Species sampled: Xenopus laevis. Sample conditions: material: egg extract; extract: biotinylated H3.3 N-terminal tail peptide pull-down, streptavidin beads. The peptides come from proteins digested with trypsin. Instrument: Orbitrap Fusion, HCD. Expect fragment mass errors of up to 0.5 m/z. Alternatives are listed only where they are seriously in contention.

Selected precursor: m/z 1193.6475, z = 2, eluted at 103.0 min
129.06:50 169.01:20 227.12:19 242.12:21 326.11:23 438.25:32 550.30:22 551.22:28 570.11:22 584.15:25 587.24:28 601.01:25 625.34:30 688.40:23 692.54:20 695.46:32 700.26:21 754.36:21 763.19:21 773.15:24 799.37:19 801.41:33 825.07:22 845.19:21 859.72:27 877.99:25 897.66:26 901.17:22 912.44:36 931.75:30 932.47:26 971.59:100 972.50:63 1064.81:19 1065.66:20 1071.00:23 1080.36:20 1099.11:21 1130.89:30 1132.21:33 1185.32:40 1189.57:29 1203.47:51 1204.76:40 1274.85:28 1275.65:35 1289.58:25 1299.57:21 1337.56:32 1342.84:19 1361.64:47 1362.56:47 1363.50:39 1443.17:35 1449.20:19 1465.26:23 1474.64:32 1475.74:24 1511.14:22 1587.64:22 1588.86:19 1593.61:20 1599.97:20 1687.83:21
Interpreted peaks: 688.40 (y6) | 971.59 (y9 +PAD) | 1203.47 (y11 +TM) | 1274.85 (y12 +A) | 1361.64 (y13 +S) | 1474.64 (y14 +L) | 1587.64 (y15 +L) | 601.01 (b6) | 700.26 (b7 +V) | 799.37 (b8 +V) | 912.44 (b9 +L) | 129.06 (y1-H2O) | 584.15 (b6-NH3) | 972.50 (y9 iso1) | 1362.56 (y13 iso1) | 1475.74 (y14 iso1)
Top candidate: LSSNAQVVLLSATMPADVLEVTK
Confidence: fairly high
Close rivals: none in contention
Chemical formula: C104H180N26O35S; Calculated mass: 2385.2825 Da; Precursor error: -0.9 ppm; Measured neutral mass: 2385.280 Da; Stretches of unproven order: L1-Q6, T13-M14, P15-D17, V18-K23